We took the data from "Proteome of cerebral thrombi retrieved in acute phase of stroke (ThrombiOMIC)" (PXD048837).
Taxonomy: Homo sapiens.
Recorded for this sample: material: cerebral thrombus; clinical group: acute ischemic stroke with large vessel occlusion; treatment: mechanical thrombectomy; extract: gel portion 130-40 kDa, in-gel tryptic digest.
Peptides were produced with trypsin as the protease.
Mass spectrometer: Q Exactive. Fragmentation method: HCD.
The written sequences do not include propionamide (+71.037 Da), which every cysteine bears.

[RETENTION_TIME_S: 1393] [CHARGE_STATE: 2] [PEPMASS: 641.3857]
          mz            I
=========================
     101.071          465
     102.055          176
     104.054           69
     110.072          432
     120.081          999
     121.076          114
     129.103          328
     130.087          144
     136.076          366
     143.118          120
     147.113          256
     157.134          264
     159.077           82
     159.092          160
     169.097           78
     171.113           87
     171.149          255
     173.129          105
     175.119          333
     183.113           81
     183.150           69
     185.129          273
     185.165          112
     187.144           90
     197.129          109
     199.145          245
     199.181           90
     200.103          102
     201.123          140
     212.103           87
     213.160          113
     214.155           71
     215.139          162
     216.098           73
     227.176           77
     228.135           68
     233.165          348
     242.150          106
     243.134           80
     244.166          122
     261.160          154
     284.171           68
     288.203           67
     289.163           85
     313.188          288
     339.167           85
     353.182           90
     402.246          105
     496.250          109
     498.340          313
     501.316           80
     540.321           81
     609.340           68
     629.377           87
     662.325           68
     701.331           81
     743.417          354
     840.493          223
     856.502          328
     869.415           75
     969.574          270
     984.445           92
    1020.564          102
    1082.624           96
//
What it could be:
1. LAQLLNQVLNR (prob. 0.99)
Modified residues: none; Calculated monoisotopic mass: 1280.7565 Da; Share of listed intensity explained: 25%; Taxon: Homo sapiens; Precursor neutral mass: 1280.757 Da; Order not shown by the fragments: L1-A2
Peak annotations: 101.071 is imm(Q), 157.134 is a2, 175.119 is y1, 185.129 is b2, 289.163 is y2, 313.188 is b3, 402.246 is y3, 501.316 is y4, 629.377 is y5, 743.417 is y6, 856.502 is y7
Another precursor seems to contribute: LALDMEISAYR, charge 2, m/z 641.33; its peaks: 496.250 is y4, 609.340 is y5, 869.415 is y7, 984.445 is y8